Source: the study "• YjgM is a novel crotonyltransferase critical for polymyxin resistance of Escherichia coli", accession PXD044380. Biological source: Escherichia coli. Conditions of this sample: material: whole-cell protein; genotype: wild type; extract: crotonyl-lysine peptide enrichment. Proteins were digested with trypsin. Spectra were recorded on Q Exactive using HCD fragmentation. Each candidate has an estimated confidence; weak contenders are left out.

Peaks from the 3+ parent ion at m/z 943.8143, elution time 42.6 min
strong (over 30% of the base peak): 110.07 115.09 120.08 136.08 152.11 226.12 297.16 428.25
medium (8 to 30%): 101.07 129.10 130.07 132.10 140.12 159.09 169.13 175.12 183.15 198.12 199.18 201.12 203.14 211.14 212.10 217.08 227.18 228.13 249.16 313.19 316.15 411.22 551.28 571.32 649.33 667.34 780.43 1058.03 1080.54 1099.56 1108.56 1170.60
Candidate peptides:
1. SEVLTHIGNEM(ox)LAK(cr)GVVHDTWPQAL, about even
Measured neutral mass: 2828.421 Da
Fragment ions: 101.07 (imm(Q)); 110.07 (imm(H)); 132.10 (y1); 159.09 (imm(W)); 203.14 (y2); 217.08 (b2); 297.16 (int. PQA); 313.19 (y3-H2O); 316.15 (b3); 411.22 (b4-H2O); 428.25 (y4); 649.33 (b6-H2O); 667.34 (b6); 780.43 (b7); 1058.03 (b19 2+); 1099.56 (b20-H2O 2+); 1108.56 (b20 2+)